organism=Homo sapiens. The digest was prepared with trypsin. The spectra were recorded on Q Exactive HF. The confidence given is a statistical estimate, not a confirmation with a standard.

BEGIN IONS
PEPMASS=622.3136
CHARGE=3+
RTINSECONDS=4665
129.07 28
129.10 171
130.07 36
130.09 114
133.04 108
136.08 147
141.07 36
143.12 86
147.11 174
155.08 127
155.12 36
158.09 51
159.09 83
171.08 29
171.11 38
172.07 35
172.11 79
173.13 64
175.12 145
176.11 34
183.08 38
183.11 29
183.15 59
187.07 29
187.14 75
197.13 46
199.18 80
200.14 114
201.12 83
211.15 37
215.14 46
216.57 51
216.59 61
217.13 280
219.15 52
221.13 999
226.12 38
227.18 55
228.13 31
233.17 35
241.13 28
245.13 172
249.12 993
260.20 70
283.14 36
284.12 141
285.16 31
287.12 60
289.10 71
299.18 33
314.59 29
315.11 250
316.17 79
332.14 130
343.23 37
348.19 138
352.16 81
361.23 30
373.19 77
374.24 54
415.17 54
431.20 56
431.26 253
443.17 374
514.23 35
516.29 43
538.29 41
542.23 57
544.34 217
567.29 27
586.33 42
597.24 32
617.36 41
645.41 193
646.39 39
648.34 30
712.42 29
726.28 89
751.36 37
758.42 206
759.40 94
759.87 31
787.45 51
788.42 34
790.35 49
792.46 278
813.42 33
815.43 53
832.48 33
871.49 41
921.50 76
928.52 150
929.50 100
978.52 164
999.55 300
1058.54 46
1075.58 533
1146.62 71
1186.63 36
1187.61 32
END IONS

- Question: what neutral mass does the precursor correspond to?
  In daltons, 1863.919, from (m/z − 1.00728) × 3.

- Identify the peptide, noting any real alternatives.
  TFVPGC(+57.02)QPGEFTLGNIK
Match confidence: very high, 99%

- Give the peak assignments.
  129.10 = y1-H2O+, 130.09 = y1-NH3+, 133.04 = imm C(cam), 143.12 = internal LG-CO, 147.11 = y1+, 155.08 = internal PG, 171.11 = internal LG, 172.07 = internal GN, 187.07 = internal GE, 187.14 = internal TL-CO, 197.13 = internal VP, 200.14 = internal NI-CO, 215.14 = internal TL, 221.13 = a2+, 226.12 = internal QP, 228.13 = internal NI, 249.12 = b2+, 260.20 = y2+, 283.14 = internal QPG, 284.12 = internal PGE, 285.16 = internal LGN, 289.10 = internal C(+57.02)Q, 315.11 = internal PGC(+57.02), 348.19 = b3+, 374.24 = y3+, 431.26 = y4+, 443.17 = internal PGC(+57.02)Q, 538.29 = y10++, 544.34 = y5+, 597.24 = internal PGC(+57.02)QPG, 790.35 = b7+, 792.46 = y7+, 921.50 = y8+, 978.52 = y9+, 1058.54 = y10-NH3+, 1075.58 = y10+

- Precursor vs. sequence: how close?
  A theoretical m/z of 622.3136 puts the error at 0.0 ppm.

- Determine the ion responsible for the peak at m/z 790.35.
  The peak at m/z 790.35 comes from b7+, that is, the first 7 residues (TFVPGCQ), charge 1+.

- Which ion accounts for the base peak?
  At m/z 221.13: a2+, corresponding to the first 2 residues (TF), charge 1+, minus CO.

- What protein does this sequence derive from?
  Neutrophil gelatinase-associated lipocalin (LCN2, P80188), residues 102 to 118.